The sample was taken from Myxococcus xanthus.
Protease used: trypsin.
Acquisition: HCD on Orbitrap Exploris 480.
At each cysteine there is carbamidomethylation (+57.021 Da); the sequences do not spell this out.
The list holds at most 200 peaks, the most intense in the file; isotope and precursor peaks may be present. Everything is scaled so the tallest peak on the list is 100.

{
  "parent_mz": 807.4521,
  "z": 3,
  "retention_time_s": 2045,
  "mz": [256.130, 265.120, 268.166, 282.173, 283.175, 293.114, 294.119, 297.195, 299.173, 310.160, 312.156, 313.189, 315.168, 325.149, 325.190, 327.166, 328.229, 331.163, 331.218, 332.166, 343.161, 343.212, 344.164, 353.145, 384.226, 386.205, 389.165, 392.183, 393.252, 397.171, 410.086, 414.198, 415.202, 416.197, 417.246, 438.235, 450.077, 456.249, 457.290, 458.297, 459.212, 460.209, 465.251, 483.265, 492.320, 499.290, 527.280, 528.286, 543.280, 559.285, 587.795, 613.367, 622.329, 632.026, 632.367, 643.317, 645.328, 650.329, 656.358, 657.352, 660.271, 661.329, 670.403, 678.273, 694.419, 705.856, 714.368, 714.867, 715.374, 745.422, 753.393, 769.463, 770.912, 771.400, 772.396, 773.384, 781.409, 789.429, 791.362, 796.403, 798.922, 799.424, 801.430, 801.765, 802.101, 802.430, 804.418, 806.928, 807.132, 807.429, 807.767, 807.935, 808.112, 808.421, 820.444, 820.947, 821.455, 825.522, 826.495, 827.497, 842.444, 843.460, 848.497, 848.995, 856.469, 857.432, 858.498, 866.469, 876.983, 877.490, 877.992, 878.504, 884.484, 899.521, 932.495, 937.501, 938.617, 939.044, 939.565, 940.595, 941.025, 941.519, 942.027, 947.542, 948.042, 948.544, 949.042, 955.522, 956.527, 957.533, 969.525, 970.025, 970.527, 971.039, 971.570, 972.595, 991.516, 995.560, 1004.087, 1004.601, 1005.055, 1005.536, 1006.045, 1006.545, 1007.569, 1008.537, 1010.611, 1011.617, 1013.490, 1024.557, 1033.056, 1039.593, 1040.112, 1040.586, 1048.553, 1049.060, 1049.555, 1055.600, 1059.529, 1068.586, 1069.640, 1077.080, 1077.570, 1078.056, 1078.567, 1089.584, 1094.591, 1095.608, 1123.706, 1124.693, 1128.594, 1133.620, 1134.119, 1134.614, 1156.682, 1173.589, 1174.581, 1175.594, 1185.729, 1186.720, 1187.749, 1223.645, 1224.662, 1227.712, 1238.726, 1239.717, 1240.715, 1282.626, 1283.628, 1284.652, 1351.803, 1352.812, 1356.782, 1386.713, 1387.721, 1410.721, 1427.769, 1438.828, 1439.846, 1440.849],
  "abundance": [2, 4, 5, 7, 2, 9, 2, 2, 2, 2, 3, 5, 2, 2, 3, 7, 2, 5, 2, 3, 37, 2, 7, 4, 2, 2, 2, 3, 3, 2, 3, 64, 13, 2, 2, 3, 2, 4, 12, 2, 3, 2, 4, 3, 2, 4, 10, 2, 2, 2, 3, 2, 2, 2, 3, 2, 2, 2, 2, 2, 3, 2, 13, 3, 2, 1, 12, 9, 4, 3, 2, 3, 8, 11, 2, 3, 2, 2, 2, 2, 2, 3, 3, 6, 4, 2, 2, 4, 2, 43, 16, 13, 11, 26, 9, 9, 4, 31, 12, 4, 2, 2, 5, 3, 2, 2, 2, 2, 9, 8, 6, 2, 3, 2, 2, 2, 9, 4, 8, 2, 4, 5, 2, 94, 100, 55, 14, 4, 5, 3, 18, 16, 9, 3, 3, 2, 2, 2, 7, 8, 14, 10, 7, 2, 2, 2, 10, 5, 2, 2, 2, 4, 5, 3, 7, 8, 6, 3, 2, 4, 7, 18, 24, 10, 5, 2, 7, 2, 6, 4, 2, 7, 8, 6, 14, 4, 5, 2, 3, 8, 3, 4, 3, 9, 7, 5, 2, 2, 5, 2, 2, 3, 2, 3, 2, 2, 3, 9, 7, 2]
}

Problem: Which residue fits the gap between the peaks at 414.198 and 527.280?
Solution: Taking the difference yields 113.082, in agreement with leucine or isoleucine (L/I), residue mass 113.084.

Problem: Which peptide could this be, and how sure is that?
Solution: DVQAIPTGSISLDIALGVGGVPKGR
Assignment confidence: very high
Lower-ranked matches: none close

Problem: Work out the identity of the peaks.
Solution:
mz,ion
256.130,internal PTG
283.175,internal PKG
299.173,internal VQA
313.189,internal QAI
315.168,a3
325.149,b3-H2O
343.161,b3
343.212,y3-NH3
344.164,b3 13C
386.205,a4
397.171,b4-NH3
414.198,b4
415.202,b4 13C
456.249,internal PTGSI
457.290,y4
458.297,y4 13C
499.290,a5
527.280,b5
528.286,b5 13C
543.280,internal PTGSIS
613.367,y6
670.403,y7
769.463,y8
801.765,precursor-NH3^3+
802.101,precursor-NH3^3+ 13C
802.430,precursor-NH3^3+ 13C2
826.495,y9
827.497,y9 13C
848.497,y18^2+
848.995,y18^2+ 13C
939.044,y20-NH3^2+
939.565,y10
947.542,y20^2+
948.042,y20^2+ 13C
948.544,y20^2+ 13C2
949.042,y20^2+ 13C3
995.560,y21-NH3^2+
1004.087,y21^2+
1010.611,y11
1011.617,y11 13C
1039.593,y22^2+
1123.706,y12
1238.726,y13
1351.803,y14
1352.812,y14 13C
1410.721,b14
1438.828,y15
Looks chimeric with: TSAEASMIPVVLEIR [z=2] - b4 389.165, y3 417.246, b7 678.273, b8 791.362, y7 825.522, y9 1069.640, y10 1156.682, y11 1227.712